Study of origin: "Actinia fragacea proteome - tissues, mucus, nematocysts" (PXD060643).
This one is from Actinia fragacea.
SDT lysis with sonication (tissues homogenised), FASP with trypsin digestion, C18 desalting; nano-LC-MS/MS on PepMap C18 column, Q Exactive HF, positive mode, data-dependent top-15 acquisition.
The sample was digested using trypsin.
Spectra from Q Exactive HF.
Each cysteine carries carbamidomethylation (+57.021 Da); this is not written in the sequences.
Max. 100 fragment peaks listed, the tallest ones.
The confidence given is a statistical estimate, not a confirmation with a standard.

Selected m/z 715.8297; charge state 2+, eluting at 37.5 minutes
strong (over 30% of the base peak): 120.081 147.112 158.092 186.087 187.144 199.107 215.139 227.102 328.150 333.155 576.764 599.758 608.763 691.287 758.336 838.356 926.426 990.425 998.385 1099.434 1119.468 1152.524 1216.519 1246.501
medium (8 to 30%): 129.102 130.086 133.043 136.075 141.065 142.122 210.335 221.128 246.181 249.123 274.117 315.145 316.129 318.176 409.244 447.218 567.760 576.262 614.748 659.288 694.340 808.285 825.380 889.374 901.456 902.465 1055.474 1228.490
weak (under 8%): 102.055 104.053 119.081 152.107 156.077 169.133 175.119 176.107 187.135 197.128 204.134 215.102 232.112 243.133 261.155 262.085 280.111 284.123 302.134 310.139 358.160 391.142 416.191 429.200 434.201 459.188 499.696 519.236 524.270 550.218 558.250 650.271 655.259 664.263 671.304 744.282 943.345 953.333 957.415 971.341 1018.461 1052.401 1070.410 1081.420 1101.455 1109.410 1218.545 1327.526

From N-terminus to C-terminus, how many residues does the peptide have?
Number of residues: 12.

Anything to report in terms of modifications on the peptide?
Yes, it carries oxidation on M8.

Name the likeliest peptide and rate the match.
{"ITPETMSM[Oxidation]DYVK": "99%"}

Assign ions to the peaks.
147.112 y1
246.181 y2
409.244 y3
524.270 y4
671.304 y5
758.336 y6
889.374 y7
990.425 y8
1119.468 y9
1216.519 y10
608.763 y10^2
659.288 y11^2
215.139 b2
129.102 y1-H2O
130.086 y1-NH3
694.340 y6-CH4SO
825.380 y7-CH4SO
926.426 y8-CH4SO
1055.474 y9-CH4SO
1101.455 y9-H2O
1152.524 y10-CH4SO
576.764 y10-CH4SO^2
599.758 y10-H2O^2
197.128 b2-H2O
187.144 a2
310.139 int. TPE-H2O
328.150 int. TPE
429.200 int. TPET
459.188 int. PETM
102.055 imm E
104.053 imm M
136.075 imm Y

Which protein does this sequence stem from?
Uncharacterized protein LOC116290938 (LOC116290938, A0A6P8HMQ5, Actinia tenebrosa), residues 563 to 574 (other genes whose proteins hold it: 1).